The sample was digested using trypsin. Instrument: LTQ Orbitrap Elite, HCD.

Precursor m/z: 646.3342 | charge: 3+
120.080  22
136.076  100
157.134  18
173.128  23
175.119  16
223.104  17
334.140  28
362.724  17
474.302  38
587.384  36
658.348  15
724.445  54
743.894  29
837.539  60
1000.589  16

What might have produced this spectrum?
YSTVGNSNNYLHLSVLR [secure]

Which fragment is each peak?
136.076 Imm-Y; 837.539 y(7)+; 724.445 y(6)+; 474.302 y(4)+; 587.384 y(5)+; 743.894 y(13)++; 334.140 b(3)-H2O+; 362.724 y(6)++; 223.104 a(2)+; 175.119 y(1)+; 1000.589 y(8)+; 658.348 y(11)++